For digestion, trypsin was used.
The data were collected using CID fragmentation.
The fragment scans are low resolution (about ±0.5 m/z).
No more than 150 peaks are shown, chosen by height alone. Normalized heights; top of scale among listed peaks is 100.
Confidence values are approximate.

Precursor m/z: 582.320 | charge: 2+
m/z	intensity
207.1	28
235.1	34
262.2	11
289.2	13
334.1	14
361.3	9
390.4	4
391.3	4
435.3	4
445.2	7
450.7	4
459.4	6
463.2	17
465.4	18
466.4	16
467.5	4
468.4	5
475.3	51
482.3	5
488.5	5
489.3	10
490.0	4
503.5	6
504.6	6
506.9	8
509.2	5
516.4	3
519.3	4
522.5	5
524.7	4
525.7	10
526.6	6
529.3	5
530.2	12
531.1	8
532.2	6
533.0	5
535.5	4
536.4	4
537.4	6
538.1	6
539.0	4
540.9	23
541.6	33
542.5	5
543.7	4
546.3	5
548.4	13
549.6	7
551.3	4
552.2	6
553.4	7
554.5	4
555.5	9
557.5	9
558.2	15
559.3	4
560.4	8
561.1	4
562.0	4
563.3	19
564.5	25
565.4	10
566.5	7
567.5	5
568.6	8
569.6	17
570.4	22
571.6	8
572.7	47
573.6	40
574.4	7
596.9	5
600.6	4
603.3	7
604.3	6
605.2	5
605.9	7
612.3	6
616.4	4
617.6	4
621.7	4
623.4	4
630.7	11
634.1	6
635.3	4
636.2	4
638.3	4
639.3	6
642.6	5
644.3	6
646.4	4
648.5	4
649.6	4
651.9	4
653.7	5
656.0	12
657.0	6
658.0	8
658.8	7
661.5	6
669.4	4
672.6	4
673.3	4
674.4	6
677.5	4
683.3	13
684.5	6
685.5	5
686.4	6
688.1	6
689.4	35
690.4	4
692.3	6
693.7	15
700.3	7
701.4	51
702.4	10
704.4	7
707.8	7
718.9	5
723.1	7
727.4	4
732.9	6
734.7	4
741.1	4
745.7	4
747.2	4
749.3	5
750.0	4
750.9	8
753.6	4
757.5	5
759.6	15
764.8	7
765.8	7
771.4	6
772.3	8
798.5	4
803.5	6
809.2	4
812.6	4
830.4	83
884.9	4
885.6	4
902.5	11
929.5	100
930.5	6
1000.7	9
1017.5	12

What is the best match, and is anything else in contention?
YAVELINVDK (confident, 99%)

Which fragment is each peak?
| m/z | ion |
|---|---|
| 929.5 | y8 |
| 830.4 | y7 |
| 701.4 | y6 |
| 475.3 | y4 |
| 689.4 | b6 |
| 235.1 | b2 |
| 207.1 | a2 |
| 465.4 | y8(2+) |
| 463.2 | b4 |
| 558.2 | b5-H2O |
| 334.1 | b3 |
| 1017.5 | b9 |
| 902.5 | b8 |
| 262.2 | y2 |
| 702.4 | y6+i |
| 1000.7 | y9 |
| 361.3 | y3 |
| 445.2 | b4-H2O |
| 930.5 | y8+i |
| 559.3 | b5-H2O+i |
| 690.4 | b6+i |

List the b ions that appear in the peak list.
b2, b3, b4, b6, b8 and b9.

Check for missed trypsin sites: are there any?
No, none.

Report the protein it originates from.
Sema domain-containing protein (A0A8W8LTF4), residues 941 to 950.

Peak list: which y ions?
y2, y3, y4, y6, y7, y8 and y9.